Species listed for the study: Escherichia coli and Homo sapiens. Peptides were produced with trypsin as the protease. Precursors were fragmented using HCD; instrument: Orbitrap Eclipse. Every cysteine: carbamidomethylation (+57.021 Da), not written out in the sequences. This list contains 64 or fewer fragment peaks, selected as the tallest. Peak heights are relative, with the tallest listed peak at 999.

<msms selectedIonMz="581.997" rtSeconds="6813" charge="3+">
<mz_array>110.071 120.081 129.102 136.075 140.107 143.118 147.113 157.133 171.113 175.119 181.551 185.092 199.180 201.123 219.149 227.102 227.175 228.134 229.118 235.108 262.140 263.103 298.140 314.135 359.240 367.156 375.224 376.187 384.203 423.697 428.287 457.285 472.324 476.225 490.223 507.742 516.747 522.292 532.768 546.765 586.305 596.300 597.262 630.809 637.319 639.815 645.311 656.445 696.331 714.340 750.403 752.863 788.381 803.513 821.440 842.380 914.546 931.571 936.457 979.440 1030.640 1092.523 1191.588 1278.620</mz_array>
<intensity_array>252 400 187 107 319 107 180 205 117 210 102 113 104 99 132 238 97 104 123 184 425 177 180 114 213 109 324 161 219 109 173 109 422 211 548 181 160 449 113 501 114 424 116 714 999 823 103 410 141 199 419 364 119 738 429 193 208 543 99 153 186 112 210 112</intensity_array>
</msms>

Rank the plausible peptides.
VAGQDGSVVQFK[Propionyl]IK[Propionyl]R 90%

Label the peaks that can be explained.
y1 at 175.119, y2 at 359.240, y3 at 472.324, y4 at 656.445, y5 at 803.513, y6 at 931.571, y7 at 1030.640, b2 at 171.113, b3 at 228.134, b8 at 714.340, y6-NH3 at 914.546, b7-H2O at 597.262, b8-H2O at 696.331, a2 at 143.118, imm(F) at 120.081

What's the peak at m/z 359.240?
The signal at m/z 359.240 is annotated y2: the last 2 residues (KR), charge 1+.